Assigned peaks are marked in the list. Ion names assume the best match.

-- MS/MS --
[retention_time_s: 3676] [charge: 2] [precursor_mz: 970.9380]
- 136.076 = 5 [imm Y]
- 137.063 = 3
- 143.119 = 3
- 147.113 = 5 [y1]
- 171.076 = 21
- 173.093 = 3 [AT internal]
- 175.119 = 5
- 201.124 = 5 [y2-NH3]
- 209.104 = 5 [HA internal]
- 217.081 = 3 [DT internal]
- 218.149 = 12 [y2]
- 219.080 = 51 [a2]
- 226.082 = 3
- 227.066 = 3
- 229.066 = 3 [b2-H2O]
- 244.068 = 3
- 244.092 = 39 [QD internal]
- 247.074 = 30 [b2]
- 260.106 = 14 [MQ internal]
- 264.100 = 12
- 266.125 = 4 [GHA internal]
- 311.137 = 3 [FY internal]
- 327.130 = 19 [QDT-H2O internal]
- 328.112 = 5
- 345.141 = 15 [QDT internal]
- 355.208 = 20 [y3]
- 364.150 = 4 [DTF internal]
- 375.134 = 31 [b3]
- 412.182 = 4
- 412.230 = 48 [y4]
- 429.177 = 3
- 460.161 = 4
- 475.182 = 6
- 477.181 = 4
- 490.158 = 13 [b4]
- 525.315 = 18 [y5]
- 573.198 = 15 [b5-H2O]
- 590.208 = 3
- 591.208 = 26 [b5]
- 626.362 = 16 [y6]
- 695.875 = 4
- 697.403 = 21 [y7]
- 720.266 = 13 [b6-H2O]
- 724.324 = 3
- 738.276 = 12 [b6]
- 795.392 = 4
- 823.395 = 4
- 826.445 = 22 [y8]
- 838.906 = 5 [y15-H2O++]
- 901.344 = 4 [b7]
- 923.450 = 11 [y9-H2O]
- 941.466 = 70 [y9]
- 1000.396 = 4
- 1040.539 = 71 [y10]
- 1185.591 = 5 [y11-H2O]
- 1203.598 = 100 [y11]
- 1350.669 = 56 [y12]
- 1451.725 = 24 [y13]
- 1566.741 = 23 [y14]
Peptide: DMQDTFYVDEATLGHAK
Confidence in the match: firm, 99%
Modifications: none; Intensity explained: 89%; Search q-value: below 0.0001; Protein: Phenylalanine--tRNA ligase alpha subunit (pheS, Q1D6E0); Precursor neutral mass: 1939.861 Da; Stretches of unproven order: D1-M2

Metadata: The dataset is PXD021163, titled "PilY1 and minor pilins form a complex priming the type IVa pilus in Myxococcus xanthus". Biological source: Myxococcus xanthus DK 1622. Recorded for this sample: strain: DK1622 derivative. Digestion of the proteins employed trypsin. Tandem mass spectra were obtained on Q Exactive.